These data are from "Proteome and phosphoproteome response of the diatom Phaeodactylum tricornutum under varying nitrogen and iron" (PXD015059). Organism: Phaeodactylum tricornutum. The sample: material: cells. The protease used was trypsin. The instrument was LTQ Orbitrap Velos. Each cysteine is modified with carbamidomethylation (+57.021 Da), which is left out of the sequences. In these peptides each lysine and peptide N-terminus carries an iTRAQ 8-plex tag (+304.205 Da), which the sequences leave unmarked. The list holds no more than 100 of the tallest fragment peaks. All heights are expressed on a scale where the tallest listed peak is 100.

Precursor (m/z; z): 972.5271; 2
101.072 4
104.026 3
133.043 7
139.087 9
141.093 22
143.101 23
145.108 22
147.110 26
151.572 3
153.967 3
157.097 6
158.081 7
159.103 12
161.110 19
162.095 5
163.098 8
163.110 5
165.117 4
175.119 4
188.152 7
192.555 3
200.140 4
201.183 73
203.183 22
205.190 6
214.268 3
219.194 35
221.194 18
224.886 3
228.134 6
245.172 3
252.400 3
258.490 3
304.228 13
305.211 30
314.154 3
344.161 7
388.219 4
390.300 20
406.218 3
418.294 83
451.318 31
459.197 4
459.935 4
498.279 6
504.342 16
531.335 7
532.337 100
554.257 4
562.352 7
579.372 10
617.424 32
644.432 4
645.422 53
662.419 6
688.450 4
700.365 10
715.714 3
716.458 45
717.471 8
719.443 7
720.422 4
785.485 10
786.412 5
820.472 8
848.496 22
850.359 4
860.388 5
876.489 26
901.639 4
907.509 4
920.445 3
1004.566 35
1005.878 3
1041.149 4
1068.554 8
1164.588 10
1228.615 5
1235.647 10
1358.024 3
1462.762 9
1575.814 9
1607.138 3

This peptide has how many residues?
12 amino acid residues.

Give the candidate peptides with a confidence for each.
INIACPSTGM[Oxidation]QK
Probability: 0.99
Competing matches: n/a

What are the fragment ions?
* 101.072 = immonium Q
* 133.043 = immonium C(cam)
* 305.211 = intact tag
* 390.300 = a1
* 418.294 = b1
* 451.318 = y1
* 459.197 = NIAC internal
* 504.342 = a2
* 532.337 = b2
* 562.352 = y2-NH3
* 579.372 = y2
* 617.424 = a3
* 645.422 = b3
* 716.458 = b4
* 848.496 = a5
* 876.489 = b5
* 907.509 = y6-CH4SO
* 1004.566 = y7-CH4SO
* 1068.554 = y7
* 1164.588 = y8-CH4SO
* 1462.762 = y11-CH4SO